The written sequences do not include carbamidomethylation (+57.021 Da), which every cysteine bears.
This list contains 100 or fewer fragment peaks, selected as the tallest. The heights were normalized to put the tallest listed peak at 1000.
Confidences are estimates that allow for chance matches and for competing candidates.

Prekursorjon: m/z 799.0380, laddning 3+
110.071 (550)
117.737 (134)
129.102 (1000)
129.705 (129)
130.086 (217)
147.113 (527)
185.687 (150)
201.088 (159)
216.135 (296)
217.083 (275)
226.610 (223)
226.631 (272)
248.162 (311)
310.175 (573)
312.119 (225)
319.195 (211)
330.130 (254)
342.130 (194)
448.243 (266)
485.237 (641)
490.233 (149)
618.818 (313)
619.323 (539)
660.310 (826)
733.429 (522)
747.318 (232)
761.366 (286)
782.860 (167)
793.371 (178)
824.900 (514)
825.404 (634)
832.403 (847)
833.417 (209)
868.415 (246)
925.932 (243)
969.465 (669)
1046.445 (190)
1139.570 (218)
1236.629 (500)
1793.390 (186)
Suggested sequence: (ac)-ASESKDSPSNNPGLHATPDEATK
Confidence in the match: 0.99
Close rivals: none close
Modifications: acetylation on the N-terminus
Monoisotopic mass: 2394.0935 Da
Backbone bonds with an ion: 14 of 22
Measured neutral mass: 2394.092 Da
Stretches of unproven order: A1-S2, S4-K5, P8-N11, G13-L14, T17-D19
Assigned peaks:
mz,ion
110.071,imm. H
129.102,y1-18
130.086,y1-17
147.113,y1
201.088,b2
216.135,internal SK
217.083,internal SE
248.162,y2
312.119,b3-18
319.195,y3
330.130,b3
342.130,internal PDE
448.243,y4
485.237,y9^2
618.818,y12^2
747.318,b7
761.366,y7
793.371,prec-17^3
824.900,y16^2
825.404,y16^2 isotope
832.403,y8
868.415,y17^2
925.932,y18^2
969.465,y9
1139.570,y11
1236.629,y12

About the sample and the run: The sample was obtained from Solanum lycopersicum. Sample conditions: strain: Micro-Tom; material: stamens from 10 mm floral buds. Digestion: trypsin. Instrument | Q Exactive.